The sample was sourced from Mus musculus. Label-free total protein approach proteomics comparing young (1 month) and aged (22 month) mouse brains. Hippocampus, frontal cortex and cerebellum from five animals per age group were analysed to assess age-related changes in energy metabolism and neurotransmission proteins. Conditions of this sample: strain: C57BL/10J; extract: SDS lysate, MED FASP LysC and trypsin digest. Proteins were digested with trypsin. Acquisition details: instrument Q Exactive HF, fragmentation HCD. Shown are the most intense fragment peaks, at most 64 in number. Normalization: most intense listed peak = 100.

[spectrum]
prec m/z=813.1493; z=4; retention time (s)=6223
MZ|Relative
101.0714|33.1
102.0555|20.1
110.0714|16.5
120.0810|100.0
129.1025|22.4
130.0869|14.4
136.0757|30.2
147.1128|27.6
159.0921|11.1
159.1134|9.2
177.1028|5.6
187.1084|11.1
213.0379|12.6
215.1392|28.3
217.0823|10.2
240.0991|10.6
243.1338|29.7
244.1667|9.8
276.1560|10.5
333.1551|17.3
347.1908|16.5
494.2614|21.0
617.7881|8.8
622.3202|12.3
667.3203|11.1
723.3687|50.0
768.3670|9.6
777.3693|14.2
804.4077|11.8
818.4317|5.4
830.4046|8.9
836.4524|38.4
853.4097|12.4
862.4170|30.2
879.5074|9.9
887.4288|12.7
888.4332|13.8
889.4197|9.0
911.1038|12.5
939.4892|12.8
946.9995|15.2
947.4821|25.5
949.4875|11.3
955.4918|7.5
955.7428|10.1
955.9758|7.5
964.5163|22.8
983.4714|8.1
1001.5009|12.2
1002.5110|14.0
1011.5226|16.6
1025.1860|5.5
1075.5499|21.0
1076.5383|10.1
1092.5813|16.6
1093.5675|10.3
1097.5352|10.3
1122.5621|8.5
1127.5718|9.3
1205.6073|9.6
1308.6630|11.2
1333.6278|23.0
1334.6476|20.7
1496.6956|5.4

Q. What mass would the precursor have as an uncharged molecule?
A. 3248.568 Da, obtained as 4 × (m/z − 1.00728).

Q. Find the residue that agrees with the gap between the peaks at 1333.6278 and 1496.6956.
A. They sit 163.0678 apart, and that matches tyrosine (Y) (residue mass 163.0633).

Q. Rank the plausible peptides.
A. FGQWADSRANTVYGLGFASEQQLTQFAEK
Match probability: 99%

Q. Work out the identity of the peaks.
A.
101.0714: Q immonium
102.0555: E immonium
120.0810: F immonium
129.1025: y_1-H2O
130.0869: y_1-NH3
136.0757: Y immonium
147.1128: y_1
159.0921: W immonium
177.1028: a_2
215.1392: int. LT
217.0823: int. SE
276.1560: y_2
333.1551: b_3
347.1908: y_3
494.2614: y_4
617.7881: b_11++
622.3202: y_5
667.3203: b_12++
723.3687: y_6
768.3670: b_14-H2O++
777.3693: b_14++
818.4317: y_7-H2O
836.4524: y_7
853.4097: b_16-H2O++
862.4170: b_16++
887.4288: y_24+++
911.1038: y_25+++
947.4821: y_8-NH3
964.5163: y_8
1075.5499: y_9-NH3
1092.5813: y_9
1308.6630: y_11
1333.6278: b_12
1496.6956: b_13

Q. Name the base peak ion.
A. You are looking at F immonium at m/z 120.0810, which corresponds to the immonium ion of phenylalanine.

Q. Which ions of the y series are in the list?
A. y1, y2, y3, y4, y5, y6, y7, y8, y9, y11, y24 and y25.

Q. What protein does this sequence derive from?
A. Homer protein homolog 3 (Homer3, Q99JP6), residues 77 to 105.

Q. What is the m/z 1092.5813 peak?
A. Peak m/z 1092.5813 -> y_9: the last 9 residues (QQLTQFAEK), charge 1+.